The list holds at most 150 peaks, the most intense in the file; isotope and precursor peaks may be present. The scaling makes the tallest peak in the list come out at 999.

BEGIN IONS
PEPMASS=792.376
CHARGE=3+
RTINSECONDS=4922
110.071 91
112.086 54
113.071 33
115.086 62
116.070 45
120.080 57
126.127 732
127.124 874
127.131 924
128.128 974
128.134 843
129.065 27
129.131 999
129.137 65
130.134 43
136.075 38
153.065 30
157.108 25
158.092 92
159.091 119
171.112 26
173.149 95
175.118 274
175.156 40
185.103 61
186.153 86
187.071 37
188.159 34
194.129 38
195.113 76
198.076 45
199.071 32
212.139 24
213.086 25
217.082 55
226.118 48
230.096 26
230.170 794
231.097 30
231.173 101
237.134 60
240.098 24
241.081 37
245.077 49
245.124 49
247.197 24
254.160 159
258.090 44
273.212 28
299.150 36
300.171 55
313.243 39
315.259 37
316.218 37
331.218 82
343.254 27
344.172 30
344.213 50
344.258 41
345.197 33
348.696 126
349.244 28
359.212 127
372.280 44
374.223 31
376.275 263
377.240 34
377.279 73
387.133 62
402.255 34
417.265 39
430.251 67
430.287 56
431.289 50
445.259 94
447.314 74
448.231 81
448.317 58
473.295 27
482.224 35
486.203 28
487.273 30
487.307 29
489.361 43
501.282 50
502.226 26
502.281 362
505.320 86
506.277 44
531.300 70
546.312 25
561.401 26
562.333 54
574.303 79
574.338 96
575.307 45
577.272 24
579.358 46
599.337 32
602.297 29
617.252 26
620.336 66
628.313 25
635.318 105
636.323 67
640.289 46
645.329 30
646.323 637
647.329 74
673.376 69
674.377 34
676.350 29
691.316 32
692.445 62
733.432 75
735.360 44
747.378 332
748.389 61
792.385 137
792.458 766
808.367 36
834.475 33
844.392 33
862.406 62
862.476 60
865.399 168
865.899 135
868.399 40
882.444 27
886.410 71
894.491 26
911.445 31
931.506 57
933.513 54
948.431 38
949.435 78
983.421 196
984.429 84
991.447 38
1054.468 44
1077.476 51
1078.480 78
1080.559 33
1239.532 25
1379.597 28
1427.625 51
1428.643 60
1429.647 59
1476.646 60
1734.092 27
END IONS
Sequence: (tmt)-EATDPRPC(cam)EVEN(deam)AVESWR, probability 0.99
Formula: C97[13C]4H156N27[15N]O36S; Monoisotopic mass: 2374.1062 Da; Share of listed intensity explained: 57%; Bonds covered: 12 of 17; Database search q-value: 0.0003; Protein: F-actin-capping protein subunit alpha-2 (CAPZA2, P47755); Species: Homo sapiens; Observed mass: 2374.106 Da; Residues the ladder does not order: P5-R6, C8-V10, A13-V14, S16-W17
Ions assigned: y1 (175.118) | y3 (448.231) | y4 (577.272) | y6 (747.378) | y7 (862.406) | y8 (991.447) | y11 (1379.597) | y12 (1476.646) | y14 2+ (865.399) | b1 (359.212) | b2 (430.251) | b3 (531.300) | b4 (646.323) | y1-H2O (157.108) | y1-NH3 (158.092) | y2-NH3 (344.172) | y7-H2O (844.392) | y13-NH3 2+ (808.367) | b4-H2O (628.313) | b6-NH3 (882.444) | a1 (331.218) | a2 (402.255) | int. PC(cam)E (387.133) | int. PC(cam)EV (486.203) | int. VESW (502.226) | int. PRPC(cam)E (640.289) | imm(R-NH3) (112.086) | imm(W) (159.091) | tag ion (230.170) | tag reporter (126.127) | tag reporter (127.124) | tag reporter (127.131) | tag reporter (128.128) | tag reporter (128.134) | tag reporter (129.131) | tag reporter (129.137) | tag reporter (130.134) | tag ion M+1 (231.173) | b4 M+1 (647.329) | y14 2+ M+1 (865.899)

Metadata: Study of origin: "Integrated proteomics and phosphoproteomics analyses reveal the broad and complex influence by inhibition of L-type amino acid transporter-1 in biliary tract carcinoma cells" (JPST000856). Sample source (organism): Homo sapiens. Sample details: strain: HuCCT1; material: biliary tract cancer cells; extract: whole proteome. Digestion protease: trypsin. MS used: Q Exactive.